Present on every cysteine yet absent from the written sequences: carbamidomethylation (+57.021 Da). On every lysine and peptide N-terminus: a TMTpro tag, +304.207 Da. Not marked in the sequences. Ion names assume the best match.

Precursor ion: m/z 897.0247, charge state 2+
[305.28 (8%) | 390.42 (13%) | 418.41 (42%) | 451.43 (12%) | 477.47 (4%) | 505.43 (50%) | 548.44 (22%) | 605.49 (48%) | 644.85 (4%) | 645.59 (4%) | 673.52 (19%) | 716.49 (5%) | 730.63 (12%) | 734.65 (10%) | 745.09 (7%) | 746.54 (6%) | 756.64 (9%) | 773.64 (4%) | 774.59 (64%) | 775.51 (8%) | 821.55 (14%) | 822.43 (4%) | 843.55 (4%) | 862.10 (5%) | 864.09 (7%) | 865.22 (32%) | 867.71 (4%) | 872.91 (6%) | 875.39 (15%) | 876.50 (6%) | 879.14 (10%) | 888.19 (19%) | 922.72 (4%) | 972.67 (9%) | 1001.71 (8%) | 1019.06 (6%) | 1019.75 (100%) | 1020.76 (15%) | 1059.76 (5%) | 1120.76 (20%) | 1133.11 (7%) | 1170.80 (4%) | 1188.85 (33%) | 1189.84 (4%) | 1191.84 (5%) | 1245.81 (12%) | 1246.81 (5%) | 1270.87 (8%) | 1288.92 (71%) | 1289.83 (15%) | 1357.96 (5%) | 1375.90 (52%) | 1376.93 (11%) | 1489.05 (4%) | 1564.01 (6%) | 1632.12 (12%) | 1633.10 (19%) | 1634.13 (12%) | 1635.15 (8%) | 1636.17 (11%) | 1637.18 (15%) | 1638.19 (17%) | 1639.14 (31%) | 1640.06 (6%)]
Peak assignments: 451.43 -> y1+ +K, 548.44 -> y2+ +P, 605.49 -> y3+ +G, 734.65 -> y4+ +E, 821.55 -> y5+ +S, 922.72 -> y6+ +T, 1019.75 -> y7+ +P, 1120.76 -> y8+ +T, 1191.84 -> y9+ +A, 1288.92 -> y10+ +P, 1375.90 -> y11+ +S, 418.41 -> b1+ +L, 505.43 -> b2+ +S, 673.52 -> b4+ +PA, 774.59 -> b5+ +T, 972.67 -> b7+ +PT, 1059.76 -> b8+ +S, 1188.85 -> b9+ +E, 1245.81 -> b10+ +G, 716.49 -> y4-H2O+, 1001.71 -> y7-H2O+, 1270.87 -> y10-H2O+, 1357.96 -> y11-H2O+, 756.64 -> b5-H2O+, 1170.80 -> b9-H2O+, 390.42 -> a1+, 477.47 -> a2+, 645.59 -> a4+, 746.54 -> a5+, 843.55 -> a6+, 888.19 -> prec-H2O++, 775.51 -> b5+ isotope, 822.43 -> y5+ isotope, 1020.76 -> y7+ isotope, 1189.84 -> b9+ isotope, 1246.81 -> b10+ isotope, 1289.83 -> y10+ isotope, 1376.93 -> y11+ isotope
First choice: LSPATPTSEGPK, probability 0.99
Mods: only the fixed ones
Mass error: +6.7 ppm
Share of listed intensity explained: 73%
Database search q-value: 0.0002
Protein's organism: Homo sapiens
Observed mass: 1792.035 Da

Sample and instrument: organism=Homo sapiens. Sample conditions: strain: Ramos; material: cells. The protein sample was treated with trypsin for digestion. Fragment ions were generated by CID. MS2 resolution: low (0.5 m/z tolerance).